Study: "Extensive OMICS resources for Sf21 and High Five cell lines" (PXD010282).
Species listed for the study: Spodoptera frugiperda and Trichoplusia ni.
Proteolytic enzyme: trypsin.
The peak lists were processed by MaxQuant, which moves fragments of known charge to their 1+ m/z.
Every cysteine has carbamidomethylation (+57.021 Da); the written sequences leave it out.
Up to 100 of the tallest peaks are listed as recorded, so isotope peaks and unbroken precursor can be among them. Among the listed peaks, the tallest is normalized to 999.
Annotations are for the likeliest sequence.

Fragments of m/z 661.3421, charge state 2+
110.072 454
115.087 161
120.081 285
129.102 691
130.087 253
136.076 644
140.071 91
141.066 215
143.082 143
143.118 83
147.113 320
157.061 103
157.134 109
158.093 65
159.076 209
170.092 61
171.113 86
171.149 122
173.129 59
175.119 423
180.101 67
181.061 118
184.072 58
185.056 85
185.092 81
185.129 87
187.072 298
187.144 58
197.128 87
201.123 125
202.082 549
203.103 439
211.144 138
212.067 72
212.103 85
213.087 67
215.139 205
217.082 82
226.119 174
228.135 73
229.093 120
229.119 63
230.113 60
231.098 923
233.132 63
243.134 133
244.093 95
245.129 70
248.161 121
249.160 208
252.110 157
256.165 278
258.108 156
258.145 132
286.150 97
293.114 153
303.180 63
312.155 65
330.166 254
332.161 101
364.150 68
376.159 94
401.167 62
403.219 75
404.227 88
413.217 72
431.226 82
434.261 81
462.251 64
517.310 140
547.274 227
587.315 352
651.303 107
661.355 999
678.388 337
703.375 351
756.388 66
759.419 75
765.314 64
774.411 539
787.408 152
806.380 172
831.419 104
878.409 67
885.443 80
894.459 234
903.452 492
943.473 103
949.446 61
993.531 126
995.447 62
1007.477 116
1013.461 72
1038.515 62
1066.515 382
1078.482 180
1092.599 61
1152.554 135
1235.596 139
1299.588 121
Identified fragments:
- y1 +R, 175.12
- y2 +Q, 303.18
- y3 +T, 404.23
- y4 +L, 517.31
- y6 +GE, 703.38
- y7 +A, 774.41
- y8 +E, 903.45
- y9 +Y, 1066.52
- b2 +AA, 143.08
- b3 +L, 256.17
- y1-NH3, 158.09
- y2-NH3, 286.15
- y8-H2O, 885.44
- a2, 115.09
- int. EAG, 258.11
- int. YEA, 364.15
- imm(Y), 136.08
Likeliest peptide: AALYEAGELTQR, high
Mods: none; Elemental formula: C57H92N16O20; Monoisotopic mass: 1320.6674 Da; Bond coverage: 9 of 11; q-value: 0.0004; Residues the ladder does not order: G7-E8